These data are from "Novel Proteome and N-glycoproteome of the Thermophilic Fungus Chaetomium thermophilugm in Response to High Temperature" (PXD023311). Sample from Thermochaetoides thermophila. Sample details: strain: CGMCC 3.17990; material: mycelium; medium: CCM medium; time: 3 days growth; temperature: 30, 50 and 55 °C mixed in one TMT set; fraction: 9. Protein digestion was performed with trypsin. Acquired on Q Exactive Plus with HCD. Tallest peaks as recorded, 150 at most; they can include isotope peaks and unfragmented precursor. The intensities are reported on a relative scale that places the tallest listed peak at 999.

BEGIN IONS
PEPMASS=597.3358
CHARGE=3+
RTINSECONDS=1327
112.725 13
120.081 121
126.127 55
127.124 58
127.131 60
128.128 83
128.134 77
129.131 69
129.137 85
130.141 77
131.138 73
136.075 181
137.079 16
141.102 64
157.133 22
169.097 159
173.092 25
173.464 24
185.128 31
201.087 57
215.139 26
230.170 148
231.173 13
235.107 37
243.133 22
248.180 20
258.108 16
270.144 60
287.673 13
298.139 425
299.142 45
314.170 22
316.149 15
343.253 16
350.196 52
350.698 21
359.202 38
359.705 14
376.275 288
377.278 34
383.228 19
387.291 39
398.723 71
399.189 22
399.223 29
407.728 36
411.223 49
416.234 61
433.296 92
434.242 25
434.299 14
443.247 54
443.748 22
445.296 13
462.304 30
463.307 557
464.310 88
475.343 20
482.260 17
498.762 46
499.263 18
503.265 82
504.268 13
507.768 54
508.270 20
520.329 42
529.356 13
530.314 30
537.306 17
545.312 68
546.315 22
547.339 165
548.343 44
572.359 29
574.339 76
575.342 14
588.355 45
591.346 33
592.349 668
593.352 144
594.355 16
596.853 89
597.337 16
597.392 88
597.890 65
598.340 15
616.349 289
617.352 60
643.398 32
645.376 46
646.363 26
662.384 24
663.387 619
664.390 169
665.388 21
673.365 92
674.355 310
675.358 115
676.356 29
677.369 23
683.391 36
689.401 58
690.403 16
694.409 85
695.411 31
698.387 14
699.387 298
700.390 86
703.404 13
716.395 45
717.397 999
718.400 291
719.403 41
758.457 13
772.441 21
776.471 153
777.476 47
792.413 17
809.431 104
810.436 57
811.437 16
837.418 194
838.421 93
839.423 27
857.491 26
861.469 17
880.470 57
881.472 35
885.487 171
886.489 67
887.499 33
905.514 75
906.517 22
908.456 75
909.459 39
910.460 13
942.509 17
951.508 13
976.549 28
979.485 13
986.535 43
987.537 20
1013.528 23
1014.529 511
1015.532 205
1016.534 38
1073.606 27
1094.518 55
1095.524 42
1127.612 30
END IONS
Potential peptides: {"(tmt)-ADSLTPAELAESK(tmt)": "high"}
Modified residues: a TMT 6/10/11-plex tag on the N-terminus and a TMT 6/10/11-plex tag on K13 | Molecular formula: C72[13C]8H134N16[15N]2O27 | Calculated mass: 1788.9875 Da | Precursor mass error: -1.1 ppm | Matched intensity: 71% | Bonds covered: 11 of 12 | Protein: Septin-type G domain-containing protein (CTHT_0011000, G0S0R8) | Location: 170-182 | Organism: Chaetomium thermophilum | Precursor neutral mass: 1788.986 Da
Ions assigned: 376.275 [y1] | 463.307 [y2] | 592.349 [y3] | 663.387 [y4] | 776.471 [y5] | 905.514 [y6] | 976.549 [y7] | 1073.606 [y8] | 537.306 [y8^2+] | 416.234 [b2] | 503.265 [b3] | 616.349 [b4] | 717.397 [b5] | 885.487 [b7] | 1014.529 [b8] | 1127.612 [b9] | 445.296 [y2-H2O] | 574.339 [y3-H2O] | 287.673 [y3-H2O^2+] | 645.376 [y4-H2O] | 646.363 [y4-NH3] | 758.457 [y5-H2O] | 699.387 [b5-H2O] | 588.355 [a4] | 689.401 [a5] | 857.491 [a7] | 986.535 [a8] | 597.337 [precursor^3+] | 141.102 [int(PA-CO)] | 157.133 [int(LA-CO)] | 169.097 [int(PA)] | 173.092 [int(AE-CO)] | 185.128 [int(LA)] | 201.087 [int(AE)] | 215.139 [int(LT)] | 243.133 [int(EL)] | 270.144 [int(TPA)] | 298.139 [int(PAE)] | 314.170 [int(AEL)] | 316.149 [int(DSL)] | 383.228 [int(LTPA)] | 399.189 [int(TPAE)] | 399.223 [int(SLTP)] | 411.223 [int(PAEL)] | 482.260 [int(PAELA)] | 230.170 [tag ion] | 126.127 [reporter ion] | 127.124 [reporter ion] | 127.131 [reporter ion] | 128.128 [reporter ion] | 128.134 [reporter ion] | 129.131 [reporter ion] | 129.137 [reporter ion] | 130.141 [reporter ion] | 131.138 [reporter ion] | 231.173 [tag ion isotope] | 299.142 [int(PAE) isotope] | 377.278 [y1 isotope] | 464.310 [y2 isotope] | 504.268 [b3 isotope] | 575.342 [y3-H2O isotope] | 593.352 [y3 isotope] | 594.355 [y3 2nd isotope] | 617.352 [b4 isotope] | 664.390 [y4 isotope] | 665.388 [y4 2nd isotope] | 690.403 [a5 isotope] | 700.390 [b5-H2O isotope] | 718.400 [b5 isotope] | 719.403 [b5 2nd isotope] | 777.476 [y5 isotope] | 886.489 [b7 isotope] | 887.499 [b7 2nd isotope] | 906.517 [y6 isotope] | 987.537 [a8 isotope] | 1015.532 [b8 isotope] | 1016.534 [b8 2nd isotope]